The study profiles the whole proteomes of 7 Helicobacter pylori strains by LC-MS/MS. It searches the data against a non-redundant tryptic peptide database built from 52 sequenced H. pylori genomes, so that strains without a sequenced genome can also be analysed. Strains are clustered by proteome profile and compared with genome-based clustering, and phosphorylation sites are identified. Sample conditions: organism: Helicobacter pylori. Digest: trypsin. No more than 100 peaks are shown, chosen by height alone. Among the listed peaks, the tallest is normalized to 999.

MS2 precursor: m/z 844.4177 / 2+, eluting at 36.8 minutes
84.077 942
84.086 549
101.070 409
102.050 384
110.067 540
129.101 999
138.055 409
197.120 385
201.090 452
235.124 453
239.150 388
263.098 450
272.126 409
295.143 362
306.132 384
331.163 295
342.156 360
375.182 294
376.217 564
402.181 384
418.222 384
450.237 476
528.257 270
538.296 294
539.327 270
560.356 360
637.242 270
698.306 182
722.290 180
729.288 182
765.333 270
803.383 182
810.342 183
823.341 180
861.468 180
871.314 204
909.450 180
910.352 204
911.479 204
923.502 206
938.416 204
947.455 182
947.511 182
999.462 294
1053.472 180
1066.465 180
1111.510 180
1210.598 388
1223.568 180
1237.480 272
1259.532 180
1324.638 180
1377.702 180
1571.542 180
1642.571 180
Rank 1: KSDFDTAYAEALTQK, 90%
Monoisotopic mass: 1686.8101 Da
Mass error: +6.4 ppm
Share of listed intensity explained: 23%
Bonds covered: 6 of 14
Observed mass: 1686.821 Da
Residues the ladder does not order: K1-D3, D5-A7, Y8-A9, A11-L12, T13-K15
Fragment ions: 101.070: immonium Q; 129.101: y1-H2O; 331.163: b3; 376.217: y3; 560.356: y5; 698.306: b13-H2O 2+; 765.333: b7; 923.502: y8; 999.462: b9; 1210.598: y11